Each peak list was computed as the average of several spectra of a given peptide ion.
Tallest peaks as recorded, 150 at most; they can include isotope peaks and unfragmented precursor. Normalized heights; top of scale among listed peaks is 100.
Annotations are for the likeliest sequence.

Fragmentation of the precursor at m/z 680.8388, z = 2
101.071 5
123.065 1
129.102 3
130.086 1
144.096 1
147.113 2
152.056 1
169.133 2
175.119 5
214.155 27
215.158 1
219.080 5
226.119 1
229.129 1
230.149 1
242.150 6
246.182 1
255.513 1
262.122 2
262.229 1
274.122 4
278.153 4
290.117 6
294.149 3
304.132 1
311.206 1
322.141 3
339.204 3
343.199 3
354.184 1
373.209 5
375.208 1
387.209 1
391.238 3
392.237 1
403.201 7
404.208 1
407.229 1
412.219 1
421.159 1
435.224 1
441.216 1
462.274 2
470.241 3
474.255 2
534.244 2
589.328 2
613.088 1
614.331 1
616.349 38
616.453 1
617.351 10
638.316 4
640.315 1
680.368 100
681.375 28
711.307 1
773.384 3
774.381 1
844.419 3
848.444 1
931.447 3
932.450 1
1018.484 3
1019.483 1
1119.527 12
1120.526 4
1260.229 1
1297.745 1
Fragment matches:
147.113 → y1
373.209 → y3
474.255 → y4
773.384 → y7
844.419 → y8
931.447 → y9
1018.484 → y10
1119.527 → y11
242.150 → b2
343.199 → b3
129.102 → y1-H2O
130.086 → y1-NH3
412.219 → b4-H2O
101.071 → a1
214.155 → a2
441.216 → int. NQTP
215.158 → a2 isotope
774.381 → y7 isotope
932.450 → y9 isotope
1019.483 → y10 isotope
1120.526 → y11 isotope
Top candidate: (cam)-AITSSAGNQTPEK [0.99]
Intensity explained: 25% | Bond coverage: 8 of 12 | Protein: Pyrimidine-specific ribonucleoside hydrolase RihA (rihA, P41409) | Position in protein: 32-44 | Taxon: Escherichia coli

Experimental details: The sample comes from Escherichia coli. Ion dissociation was performed by HCD.